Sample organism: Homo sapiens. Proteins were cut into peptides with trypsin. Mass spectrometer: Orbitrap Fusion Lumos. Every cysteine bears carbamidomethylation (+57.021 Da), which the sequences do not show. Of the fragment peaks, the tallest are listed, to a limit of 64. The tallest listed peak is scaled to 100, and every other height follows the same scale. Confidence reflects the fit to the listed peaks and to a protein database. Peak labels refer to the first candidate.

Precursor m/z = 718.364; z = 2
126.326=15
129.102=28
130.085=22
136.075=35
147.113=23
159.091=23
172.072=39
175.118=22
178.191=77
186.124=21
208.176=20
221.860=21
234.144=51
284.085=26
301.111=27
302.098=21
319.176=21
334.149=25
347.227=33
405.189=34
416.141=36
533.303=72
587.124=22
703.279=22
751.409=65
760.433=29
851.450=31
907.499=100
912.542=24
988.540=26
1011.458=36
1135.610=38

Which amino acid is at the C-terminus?
It is lysine (K).

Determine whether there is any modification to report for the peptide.
None to report.

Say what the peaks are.
y1: 147.113
y2: 234.144
y3: 347.227
y4: 533.303
y6: 751.409
y8: 907.499
y10: 1135.610
b2: 172.072
b3: 301.111
b4: 416.141
y1-18: 129.102
y1-17: 130.085
b3-17: 284.085
GED internal: 302.098
AFW internal: 405.189
imm W: 159.091

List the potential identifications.
NGEDLGVAFWISK
Probability: 0.99

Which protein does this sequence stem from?
Heterogeneous nuclear ribonucleoprotein U-like protein 2 (HNRNPUL2, Q1KMD3), residues 379 to 391.

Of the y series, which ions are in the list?
y1, y2, y3, y4, y6, y8 and y10.

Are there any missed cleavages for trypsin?
No, none.

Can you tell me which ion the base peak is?
The ion y8 accounts for m/z 907.499: the last 8 residues (GVAFWISK), charge 1+.